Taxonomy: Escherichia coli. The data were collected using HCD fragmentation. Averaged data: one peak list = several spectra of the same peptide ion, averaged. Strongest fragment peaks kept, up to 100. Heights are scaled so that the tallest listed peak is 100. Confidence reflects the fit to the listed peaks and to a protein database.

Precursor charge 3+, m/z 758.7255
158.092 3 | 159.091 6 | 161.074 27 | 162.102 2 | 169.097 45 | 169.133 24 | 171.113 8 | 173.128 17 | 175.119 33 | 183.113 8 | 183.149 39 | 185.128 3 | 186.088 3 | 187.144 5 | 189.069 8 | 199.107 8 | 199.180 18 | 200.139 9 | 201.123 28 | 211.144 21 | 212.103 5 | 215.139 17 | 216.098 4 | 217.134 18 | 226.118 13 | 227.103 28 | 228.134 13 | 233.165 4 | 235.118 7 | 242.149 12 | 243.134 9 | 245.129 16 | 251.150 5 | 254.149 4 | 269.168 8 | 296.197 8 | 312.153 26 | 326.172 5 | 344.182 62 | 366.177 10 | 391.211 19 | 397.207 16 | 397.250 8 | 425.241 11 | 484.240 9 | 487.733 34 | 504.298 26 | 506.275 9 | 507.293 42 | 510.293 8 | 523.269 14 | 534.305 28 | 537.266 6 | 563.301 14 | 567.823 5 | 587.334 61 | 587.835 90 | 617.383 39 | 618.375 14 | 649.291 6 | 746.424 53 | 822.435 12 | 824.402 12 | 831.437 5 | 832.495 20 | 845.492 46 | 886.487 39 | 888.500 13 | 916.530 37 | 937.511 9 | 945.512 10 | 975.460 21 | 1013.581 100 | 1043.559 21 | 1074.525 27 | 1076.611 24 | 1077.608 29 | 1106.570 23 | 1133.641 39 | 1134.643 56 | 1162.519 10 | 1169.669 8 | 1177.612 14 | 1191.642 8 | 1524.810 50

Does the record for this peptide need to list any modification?
The answer is no.

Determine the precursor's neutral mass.
2273.155 Da; that is (m/z − 1.00728) times 3.

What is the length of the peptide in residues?
A total of 21 residues.

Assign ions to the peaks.
175.119 (y1); 391.211 (y3); 504.298 (y4); 617.383 (y5); 746.424 (y6); 845.492 (y7); 916.530 (y8); 1013.581 (y9); 507.293 (y9++); 1169.669 (y11); 1524.810 (y14); 831.437 (y15++); 1043.559 (y19++); 189.069 (b2); 1162.519 (b11); 158.092 (y1-NH3); 822.435 (y15-H2O++); 161.074 (a2); 254.149 (GVP internal); 312.153 (PVD internal); 366.177 (DIH internal); 397.207 (PAVE internal); 425.241 (PVDI internal); 510.293 (PAVEL internal)

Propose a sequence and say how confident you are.
GMPVDIHPEEGVPAVELILCR 0.99

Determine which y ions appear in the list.
y1, y3, y4, y5, y6, y7, y8, y9, y11, y14, y15 and y19.

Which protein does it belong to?
DNA topoisomerase 4 subunit B (parE, P20083), residues 73 to 93.

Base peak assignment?
The peak at m/z 1013.581 belongs to y9, i.e. the last 9 residues (PAVELILCR), charge 1+.